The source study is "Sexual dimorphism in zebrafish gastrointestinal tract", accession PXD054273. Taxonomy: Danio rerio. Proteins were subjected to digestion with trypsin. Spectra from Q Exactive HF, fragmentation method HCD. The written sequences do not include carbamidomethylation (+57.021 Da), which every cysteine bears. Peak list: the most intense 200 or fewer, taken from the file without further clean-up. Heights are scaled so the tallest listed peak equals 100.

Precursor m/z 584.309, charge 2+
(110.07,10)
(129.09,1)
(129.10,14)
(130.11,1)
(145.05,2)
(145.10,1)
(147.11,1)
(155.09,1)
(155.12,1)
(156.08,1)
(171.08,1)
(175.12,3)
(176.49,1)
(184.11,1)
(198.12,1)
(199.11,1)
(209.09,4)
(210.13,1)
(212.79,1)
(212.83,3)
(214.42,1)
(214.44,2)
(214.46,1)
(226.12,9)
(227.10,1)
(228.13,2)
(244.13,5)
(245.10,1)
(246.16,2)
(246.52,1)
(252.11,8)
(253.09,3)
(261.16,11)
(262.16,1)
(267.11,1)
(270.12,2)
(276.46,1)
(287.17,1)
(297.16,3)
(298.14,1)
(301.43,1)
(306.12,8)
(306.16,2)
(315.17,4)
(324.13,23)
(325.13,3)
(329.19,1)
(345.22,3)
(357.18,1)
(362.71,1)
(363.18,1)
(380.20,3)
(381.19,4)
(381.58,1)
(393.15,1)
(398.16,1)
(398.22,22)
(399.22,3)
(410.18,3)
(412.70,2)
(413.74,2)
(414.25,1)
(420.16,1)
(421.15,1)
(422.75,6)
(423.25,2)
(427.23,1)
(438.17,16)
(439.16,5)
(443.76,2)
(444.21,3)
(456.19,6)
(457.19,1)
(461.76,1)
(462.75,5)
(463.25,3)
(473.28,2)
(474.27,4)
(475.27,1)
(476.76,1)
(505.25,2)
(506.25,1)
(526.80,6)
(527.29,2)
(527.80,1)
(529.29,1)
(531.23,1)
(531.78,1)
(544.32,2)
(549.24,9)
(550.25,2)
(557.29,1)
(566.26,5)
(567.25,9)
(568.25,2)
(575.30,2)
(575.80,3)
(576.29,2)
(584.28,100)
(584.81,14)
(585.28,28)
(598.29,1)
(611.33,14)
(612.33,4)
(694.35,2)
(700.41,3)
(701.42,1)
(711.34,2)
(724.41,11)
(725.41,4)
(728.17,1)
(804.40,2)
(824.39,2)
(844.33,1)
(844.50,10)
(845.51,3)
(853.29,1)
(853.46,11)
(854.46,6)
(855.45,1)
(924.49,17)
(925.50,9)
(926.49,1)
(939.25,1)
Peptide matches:
1) DKAELHEVAR - 0.99
Elemental formula: C49H82N16O17
Calculated monoisotopic mass: 1166.6044 Da
Intensity explained: 27%
Bonds covered: 9 of 9
Source protein: Carboxypeptidase A1 (cpa5, Q6PHV5)
Organism: Danio rerio
Measured neutral mass: 1166.603 Da
Order not fixed by the main ion series: none
Labelled peaks: immonium H (110.07), y1 (175.12), b2-H2O (226.12), b2-NH3 (227.10), b2 (244.13), y2 (246.16), a3 (287.17), b3-H2O (297.16), b3-NH3 (298.14), b3 (315.17), y3 (345.22), y6++ (362.71), y7++ (427.23), b4 (444.21), y8++ (462.75), y8++ iso1 (463.25), y4 (474.27), y4 iso1 (475.27), y9++ (526.80), b5 (557.29), parent-H2O++ (575.30), parent-NH3++ (575.80), y5 (611.33), y5 iso1 (612.33), b6 (694.35), y6 (724.41), y6 iso1 (725.41), y7 (853.46), y7 iso1 (854.46), y8 (924.49), y8 iso1 (925.50), y8 iso2 (926.49)